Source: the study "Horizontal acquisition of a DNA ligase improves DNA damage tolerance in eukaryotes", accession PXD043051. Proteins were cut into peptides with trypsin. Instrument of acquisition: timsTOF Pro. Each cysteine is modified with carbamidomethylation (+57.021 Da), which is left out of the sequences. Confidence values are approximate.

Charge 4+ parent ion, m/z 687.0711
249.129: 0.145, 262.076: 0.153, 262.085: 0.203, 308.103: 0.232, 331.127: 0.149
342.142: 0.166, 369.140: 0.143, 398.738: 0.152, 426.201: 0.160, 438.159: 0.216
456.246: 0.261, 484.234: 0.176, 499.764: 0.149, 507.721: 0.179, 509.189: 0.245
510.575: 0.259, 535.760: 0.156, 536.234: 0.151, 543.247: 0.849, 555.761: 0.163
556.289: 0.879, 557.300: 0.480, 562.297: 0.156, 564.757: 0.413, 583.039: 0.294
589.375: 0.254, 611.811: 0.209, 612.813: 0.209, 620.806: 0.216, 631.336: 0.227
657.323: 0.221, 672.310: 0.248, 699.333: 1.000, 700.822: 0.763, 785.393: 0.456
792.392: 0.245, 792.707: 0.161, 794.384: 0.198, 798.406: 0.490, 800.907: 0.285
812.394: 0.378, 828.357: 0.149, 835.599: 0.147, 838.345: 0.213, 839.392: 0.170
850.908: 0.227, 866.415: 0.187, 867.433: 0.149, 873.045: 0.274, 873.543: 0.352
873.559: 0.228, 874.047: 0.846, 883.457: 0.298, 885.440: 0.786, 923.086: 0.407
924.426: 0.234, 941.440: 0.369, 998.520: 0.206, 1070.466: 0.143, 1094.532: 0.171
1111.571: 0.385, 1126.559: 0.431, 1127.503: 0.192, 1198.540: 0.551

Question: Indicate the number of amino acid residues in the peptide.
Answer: A total of 24 residues.

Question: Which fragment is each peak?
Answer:
ion	m/z
y4	543.247
y6 +GV	699.333
y7 +V	798.406
y8 +S	885.440
y9 +L	998.520
y9++	499.764
y10 +P[+15.9949]	1111.571
y10++	556.289
y11++ +E	620.806
y12++ +C	700.822
b5	562.297
b7 +SY	812.394
b8 +E	941.440
b10 +EG	1127.503
b11 +A	1198.540
y8-H2O	867.433
y10-NH3	1094.532
y11-H2O++	611.811
b7-H2O	794.384
SYEE internal	509.189

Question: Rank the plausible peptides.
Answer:
1) LPDHVSYEEGAFCEP[+15.9949]LSVGVHACR | 0.90

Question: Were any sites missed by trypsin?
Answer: No missed cleavages.

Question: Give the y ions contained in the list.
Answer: y4, y6, y7, y8, y9, y10, y11 and y12.

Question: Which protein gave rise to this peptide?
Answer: Sorbitol dehydrogenase (OKA104_LOCUS4312, A0A818KD18, Adineta steineri), residues 142 to 165; number of other genes with the same peptide: 7.

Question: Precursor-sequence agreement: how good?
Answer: theoretical_mz=687.0653; error=+8.4 ppm.